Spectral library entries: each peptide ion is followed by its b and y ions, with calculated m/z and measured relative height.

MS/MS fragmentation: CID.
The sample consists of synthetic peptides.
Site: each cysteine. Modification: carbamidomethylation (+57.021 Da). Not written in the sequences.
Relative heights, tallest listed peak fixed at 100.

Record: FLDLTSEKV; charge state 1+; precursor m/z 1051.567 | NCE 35
375.224 7 y3
376.187 39 b3
462.256 42 y4
489.271 7 b4
563.304 45 y5
590.318 46 b5
676.388 100 y6
677.350 27 b6
791.415 50 y7
806.393 91 b7
904.499 5 y8
934.488 42 b8

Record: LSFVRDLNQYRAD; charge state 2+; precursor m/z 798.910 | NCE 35
348.192 2 b3
359.698 2 b6++
361.183 8 y3
383.678 4 y6++
416.240 8 b7++
440.220 4 y7++
447.260 2 b4
473.261 2 b8++
497.733 36 y8++
524.246 18 y4
537.291 18 b9++
575.784 8 y9++
603.361 14 b5
618.822 5 b10++
625.318 4 y10++
652.305 21 y5
696.873 66 b11++
698.852 26 y11++
718.388 94 b6
732.391 80 b12++
742.368 100 y12++
766.348 51 y6
831.472 8 b7
879.432 59 y7
945.515 11 b8
994.459 26 y8
1073.574 16 b9
1150.560 1 y9
1236.637 10 b10

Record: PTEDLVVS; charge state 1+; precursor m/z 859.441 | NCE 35
328.150 9 b3
443.177 27 b4
556.261 31 b5
655.330 100 b6
754.398 100 b7

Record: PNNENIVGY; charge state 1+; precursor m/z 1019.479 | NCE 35
326.146 7 b3
455.188 41 b4
565.298 2 y5
569.231 26 b5
682.315 99 b6
694.341 2 y6
781.384 100 b7
808.384 3 y7
838.405 25 b8
922.427 1 y8

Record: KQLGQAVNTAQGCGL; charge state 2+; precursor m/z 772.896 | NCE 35
257.161 2 b2
349.154 9 y3
370.245 8 b3
406.175 16 y4
427.266 4 b4
470.764 2 b9++
534.234 33 y5
555.325 24 b5
570.312 5 b11++
598.823 3 b12++
605.271 23 y6
626.362 25 b6
678.838 31 b13++
706.319 32 y7
707.349 32 b14++
725.430 100 b7
820.362 69 y8
839.473 28 b8
919.430 19 y9
940.521 28 b9
990.467 21 y10
1011.558 56 b10
1118.526 5 y11
1139.617 68 b11
1175.547 19 y12
1196.638 15 b12
1288.631 13 y13

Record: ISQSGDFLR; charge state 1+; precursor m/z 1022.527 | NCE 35
416.214 1 b4
435.271 100 y3
550.298 4 y4
588.262 3 b6
607.320 4 y5
694.352 6 y6
735.331 5 b7
822.410 7 y7
848.415 5 b8
909.442 4 y8

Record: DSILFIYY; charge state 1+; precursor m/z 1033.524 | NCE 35
345.145 2 y2
429.234 4 b4
576.303 34 b5
605.297 8 y4
689.387 95 b6
718.381 5 y5
831.465 2 y6
852.450 100 b7

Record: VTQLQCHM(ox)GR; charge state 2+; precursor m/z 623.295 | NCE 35
232.140 18 y2
329.182 27 b3
379.176 32 y3
442.266 27 b4
459.208 14 y7++
516.235 55 y4
523.237 50 y8++
536.239 18 b9++
570.325 50 b5
573.761 100 y9++
676.265 82 y5
730.355 18 b6
804.324 91 y6
867.414 27 b7
917.408 50 y7
1014.450 14 b8
1045.467 9 y8
1071.471 23 b9

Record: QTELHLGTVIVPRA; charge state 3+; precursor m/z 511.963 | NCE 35
221.642 3 y4++
230.114 2 b2
278.184 8 y5++
327.719 7 y6++
343.209 55 y3
361.695 3 b6++
378.242 2 y7++
390.206 3 b7++
440.730 5 b8++
442.277 54 y4
463.295 10 y9++
472.240 49 b4
490.264 23 b9++
531.825 6 y10++
546.806 19 b10++
555.361 100 y5
588.367 15 y11++
596.340 3 b11++
609.299 4 b5
644.867 2 b12++
652.888 13 y12++
654.430 15 y6
703.412 3 y13++
755.477 6 y7
812.499 11 y8
880.452 2 b8
925.583 2 y9
979.521 1 b9

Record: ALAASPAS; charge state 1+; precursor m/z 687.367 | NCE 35
256.166 13 b3
274.140 58 y3
327.203 4 b4
361.172 29 y4
414.235 100 b5
432.209 10 y5
503.246 13 y6
511.287 10 b6
582.325 53 b7

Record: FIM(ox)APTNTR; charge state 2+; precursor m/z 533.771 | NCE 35
175.119 10 y1
246.132 2 y4++
261.160 18 b2
276.167 4 y2
294.659 5 y5++
390.210 7 y3
403.695 84 y7++
408.195 57 b3
460.237 23 y8++
479.232 43 b4
491.257 10 y4
576.285 3 b5
588.310 100 y5
659.347 88 y6
677.333 4 b6
791.376 3 b7
806.383 100 y7
892.423 6 b8
919.467 2 y8

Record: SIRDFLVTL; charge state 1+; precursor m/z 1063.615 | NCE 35
332.218 3 y3
357.224 14 b3
445.302 7 y4
472.251 53 b4
592.370 1 y5
619.320 10 b5
707.397 2 y6
732.404 28 b6
831.472 50 b7
863.499 10 y7
932.520 100 b8
976.583 5 y8